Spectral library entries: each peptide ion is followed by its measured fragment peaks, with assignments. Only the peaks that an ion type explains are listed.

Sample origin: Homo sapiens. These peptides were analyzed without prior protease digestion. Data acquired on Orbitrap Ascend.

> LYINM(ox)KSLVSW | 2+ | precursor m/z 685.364
136.076 79 immonium Y
159.092 11 immonium W
205.097 44 y1
249.160 87 a2
274.120 6 y2-H2O
277.155 34 b2
292.129 100 y2
779.413 7 b6
802.451 26 y7-CH4SO
866.444 13 b7
916.489 6 y8-CH4SO
1014.595 15 b9-CH4SO
1078.595 31 b9
1093.574 10 y9
1165.635 7 b10
How sure: 99%

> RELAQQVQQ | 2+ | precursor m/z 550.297
130.050 25 y1-NH3
147.076 19 y1
228.135 8 internal QV
257.125 33 y2-H2O
258.109 30 y2-NH3
275.135 13 y2
286.152 4 b2
299.670 6 b5^2
399.235 11 b3
413.232 9 b7^2
442.278 4 a4
470.273 21 b4
484.253 4 y4-H2O
598.331 30 b5
698.396 7 a6
709.367 5 b6-NH3
726.390 100 b6
797.463 59 a7
808.437 6 b7-NH3
825.459 97 b7
925.522 17 a8
953.516 93 b8
How sure: 99%

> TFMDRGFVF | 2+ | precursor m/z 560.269
120.081 34 immonium F
166.086 20 y1
221.129 64 a2
740.372 18 y6
827.391 18 a7
855.383 54 b7
871.414 100 y7
926.459 17 a8
954.454 41 b8
1018.481 8 y8
How sure: 99%

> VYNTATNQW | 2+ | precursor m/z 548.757
136.076 78 immonium Y
159.092 34 immonium W
205.097 50 y1
235.144 100 a2
263.139 31 b2
315.146 30 y2-H2O
316.129 39 y2-NH3
333.156 13 y2
344.156 12 internal TNQ
361.151 9 internal YNT-H2O
377.181 11 b3
379.161 9 internal YNT
415.194 8 internal ATNQ
430.172 13 y3-NH3
447.198 8 y3
478.232 14 b4
531.260 20 b5-H2O
602.258 9 y5-NH3
632.302 10 b6-H2O
817.351 14 y7-NH3
874.410 8 b8-H2O
875.392 24 b8-NH3
892.415 28 b8
How sure: 99%